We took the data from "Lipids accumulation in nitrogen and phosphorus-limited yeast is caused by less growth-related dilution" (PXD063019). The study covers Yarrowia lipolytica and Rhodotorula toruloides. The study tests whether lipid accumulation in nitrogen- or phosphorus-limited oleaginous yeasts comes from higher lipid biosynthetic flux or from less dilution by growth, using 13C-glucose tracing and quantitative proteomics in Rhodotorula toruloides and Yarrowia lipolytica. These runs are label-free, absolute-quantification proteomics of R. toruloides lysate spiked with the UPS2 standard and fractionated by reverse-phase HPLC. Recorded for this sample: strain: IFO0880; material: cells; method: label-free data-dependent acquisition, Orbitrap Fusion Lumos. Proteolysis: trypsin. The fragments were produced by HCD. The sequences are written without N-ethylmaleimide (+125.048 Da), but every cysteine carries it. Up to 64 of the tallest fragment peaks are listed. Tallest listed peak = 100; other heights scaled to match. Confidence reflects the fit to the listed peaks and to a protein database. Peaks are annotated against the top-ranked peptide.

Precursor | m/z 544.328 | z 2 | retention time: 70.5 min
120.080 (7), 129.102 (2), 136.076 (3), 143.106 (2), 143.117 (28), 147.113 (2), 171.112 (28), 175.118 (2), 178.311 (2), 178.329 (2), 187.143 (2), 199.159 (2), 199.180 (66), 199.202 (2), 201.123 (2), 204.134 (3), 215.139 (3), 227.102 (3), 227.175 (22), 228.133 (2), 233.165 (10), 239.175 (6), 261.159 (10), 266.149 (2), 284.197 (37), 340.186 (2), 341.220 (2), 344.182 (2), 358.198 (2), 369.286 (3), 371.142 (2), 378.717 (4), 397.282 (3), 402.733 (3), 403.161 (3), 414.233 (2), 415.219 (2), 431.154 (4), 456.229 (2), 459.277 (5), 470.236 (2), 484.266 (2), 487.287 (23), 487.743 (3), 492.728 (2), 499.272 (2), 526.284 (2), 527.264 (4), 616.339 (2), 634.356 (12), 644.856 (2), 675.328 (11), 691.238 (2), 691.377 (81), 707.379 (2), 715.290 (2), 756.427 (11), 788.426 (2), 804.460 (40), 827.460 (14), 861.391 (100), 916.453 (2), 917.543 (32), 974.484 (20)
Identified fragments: 147.113 [y1], 204.134 [y2], 487.287 [y5], 634.356 [y6], 691.377 [y7], 804.460 [y8], 402.733 [y8(2+)], 917.543 [y9], 459.277 [y9(2+)], 171.112 [b2], 284.197 [b3], 397.282 [b4], 129.102 [y1-H2O], 616.339 [y6-H2O], 143.117 [a2], 369.286 [a4], 199.180 [LI-CO internal], 227.175 [LI internal], 120.080 [F immonium]
First choice: VALIGFPSVGK 0.75; AVLIGFPSVGK 0.10
The fragments do not clearly separate these candidates.
Measured neutral mass: 1086.641 Da